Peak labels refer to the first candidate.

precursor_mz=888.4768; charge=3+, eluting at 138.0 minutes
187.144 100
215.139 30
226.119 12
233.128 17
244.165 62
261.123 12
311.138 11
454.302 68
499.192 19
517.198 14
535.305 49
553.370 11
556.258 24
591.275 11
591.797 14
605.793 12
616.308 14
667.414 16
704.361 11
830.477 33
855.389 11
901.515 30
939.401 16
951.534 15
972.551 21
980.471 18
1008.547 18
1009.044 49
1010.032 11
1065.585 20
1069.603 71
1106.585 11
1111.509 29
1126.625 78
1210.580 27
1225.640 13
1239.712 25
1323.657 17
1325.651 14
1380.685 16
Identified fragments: 187.144 is a2 | 1126.625 is y11 | 1069.603 is y10 | 454.302 is y4 | 244.165 is y2 | 535.305 is y10^2 | 830.477 is y7 | 901.515 is y8 | 215.139 is b2 | 1239.712 is y12 | 972.551 is y9 | 233.128 is int(PY-CO) | 667.414 is y6 | 616.308 is int(PAAYNV) | 1325.651 is b11 | 261.123 is int(PY) | 226.119 is int(GPA) | 704.361 is int(PYSDKL) | 591.275 is int(PYSDK) | 553.370 is y5
Likeliest peptide: TIPYSDKLFEMVLGPAAYNVPLPK - secure
Modified residues: none
Elemental formula: C126H195N27O34S
Theoretical neutral mass: 2662.4080 Da
Precursor error: +0.2 ppm
Intensity explained: 65%
Cleavages seen: 12 of 23
From protein: MICOS complex subunit MIC60 (IMMT, Q16891)
Observed mass: 2662.409 Da
Stretches of unproven order: T1-I2, P3-M11, P21-L22, P23-K24

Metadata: Organisms in this study: Homo sapiens and Mus musculus. The protease here was trypsin. Analysis was carried out on Q Exactive.